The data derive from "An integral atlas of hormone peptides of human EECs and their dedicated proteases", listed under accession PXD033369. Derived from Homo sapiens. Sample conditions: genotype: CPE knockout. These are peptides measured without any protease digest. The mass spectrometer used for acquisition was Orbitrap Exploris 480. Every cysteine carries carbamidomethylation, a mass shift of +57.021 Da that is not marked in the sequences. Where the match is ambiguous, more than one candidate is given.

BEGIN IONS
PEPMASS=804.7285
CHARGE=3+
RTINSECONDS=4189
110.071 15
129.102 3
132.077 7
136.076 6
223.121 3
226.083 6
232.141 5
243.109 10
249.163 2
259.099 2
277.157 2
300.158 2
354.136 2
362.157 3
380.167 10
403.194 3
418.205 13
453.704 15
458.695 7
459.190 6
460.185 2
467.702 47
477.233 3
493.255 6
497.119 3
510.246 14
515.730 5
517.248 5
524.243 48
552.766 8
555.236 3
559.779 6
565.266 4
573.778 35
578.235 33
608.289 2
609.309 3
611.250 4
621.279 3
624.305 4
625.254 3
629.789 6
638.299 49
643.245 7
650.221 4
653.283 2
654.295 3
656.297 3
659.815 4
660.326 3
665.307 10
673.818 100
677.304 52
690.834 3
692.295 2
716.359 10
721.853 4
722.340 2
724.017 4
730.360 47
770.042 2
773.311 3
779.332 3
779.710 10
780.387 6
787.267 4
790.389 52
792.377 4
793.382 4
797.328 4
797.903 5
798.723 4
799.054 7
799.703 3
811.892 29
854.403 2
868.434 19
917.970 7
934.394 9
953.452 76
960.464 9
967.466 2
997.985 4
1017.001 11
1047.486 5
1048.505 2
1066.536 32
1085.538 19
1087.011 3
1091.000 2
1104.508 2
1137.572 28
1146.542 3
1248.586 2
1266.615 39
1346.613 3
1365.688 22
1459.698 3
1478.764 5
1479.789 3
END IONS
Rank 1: NQHLCGSHLVEALYLVCGERG
Assignment confidence: 99%
Lower-ranked matches: none in contention
Mods: only the fixed ones
Molecular formula: C102H162N32O32S2
Intensity explained: 81%
Backbone bonds with an ion: 15 of 20
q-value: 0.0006
Neutral mass: 2411.164 Da
Residues whose order the peaks leave open: N1-Q2, G6-H8, G18-E19, R20-G21
Interpreted peaks: {"imm H": 110.071, "imm Y": 136.076, "b2-NH3+": 226.083, "y2+": 232.141, "b2+": 243.109, "int(LY)": 277.157, "int(VEA)": 300.158, "b3-H2O+": 362.157, "b3+": 380.167, "y4+": 418.205, "b8-H2O++": 458.695, "b8-NH3++": 459.190, "b8++": 467.702, "y8++": 477.233, "b4+": 493.255, "b9-NH3++": 515.730, "b9++": 524.243, "b10-NH3++": 565.266, "b10++": 573.778, "y5+": 578.235, "b11-NH3++": 629.789, "b11++": 638.299, "b5+": 653.283, "b12-NH3++": 665.307, "b12++": 673.818, "y6+": 677.304, "b6-H2O+": 692.295, "b13-NH3++": 721.853, "b13++": 730.360, "b7-H2O+": 779.332, "y7+": 790.389, "precursor-H2O+++": 798.723, "precursor-NH3+++": 799.054, "b14++": 811.892, "b15++": 868.434, "b16++": 917.970, "b8+": 934.394, "y8+": 953.452, "y17++": 960.464, "b17++": 997.985, "y18++": 1017.001, "b9+": 1047.486, "y9+": 1066.536, "y19++": 1085.538, "y10+": 1137.572, "b10+": 1146.542, "y11+": 1266.615, "y12+": 1365.688, "y13+": 1478.764}